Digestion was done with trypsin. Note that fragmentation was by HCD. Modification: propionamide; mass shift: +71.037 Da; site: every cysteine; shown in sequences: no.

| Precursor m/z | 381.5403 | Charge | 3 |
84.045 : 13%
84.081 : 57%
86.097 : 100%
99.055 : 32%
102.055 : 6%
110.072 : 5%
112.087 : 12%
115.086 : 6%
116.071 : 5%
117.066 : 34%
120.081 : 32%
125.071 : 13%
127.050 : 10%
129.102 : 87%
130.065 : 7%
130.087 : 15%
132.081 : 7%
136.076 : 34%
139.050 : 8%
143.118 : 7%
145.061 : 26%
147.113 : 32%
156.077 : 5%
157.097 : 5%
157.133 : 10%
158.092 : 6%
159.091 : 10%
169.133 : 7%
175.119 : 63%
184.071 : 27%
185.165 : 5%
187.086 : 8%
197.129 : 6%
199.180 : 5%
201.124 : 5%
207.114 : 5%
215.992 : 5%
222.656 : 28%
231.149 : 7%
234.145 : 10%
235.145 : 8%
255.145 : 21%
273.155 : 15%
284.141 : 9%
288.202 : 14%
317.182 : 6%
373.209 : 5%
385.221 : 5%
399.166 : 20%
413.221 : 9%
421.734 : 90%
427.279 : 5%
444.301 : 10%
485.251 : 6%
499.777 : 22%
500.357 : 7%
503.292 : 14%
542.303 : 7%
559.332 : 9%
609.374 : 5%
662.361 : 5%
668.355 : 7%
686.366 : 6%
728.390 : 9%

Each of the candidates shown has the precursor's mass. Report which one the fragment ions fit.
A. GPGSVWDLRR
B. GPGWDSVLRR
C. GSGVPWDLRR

C, that is, GSGVPWDLRR. Matches among the b and y ions: 5 for A, 3 for B and 8 for C.

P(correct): 0.99
Peak annotations:
Imm-L/I	86.10
y6++	421.73
int GV-CO	129.10
y1	175.12
a2	117.07
y3++	222.66
b3-H2O	184.07
b2	145.06
y8++	499.78
int PWD	399.17
Imm-R-NH3	112.09
b2-H2O	127.05
Imm-W	159.09
y3	444.30
y5-NH3	728.39
int PW	284.14
y4	559.33
y6-NH3++	413.22
int PWDLR	668.36
int VP-CO	169.13
y4-NH3	542.30
y1-NH3	158.09
int VP	197.13
y5++	373.21
int DLR	385.22
int GV	157.10
y3-NH3	427.28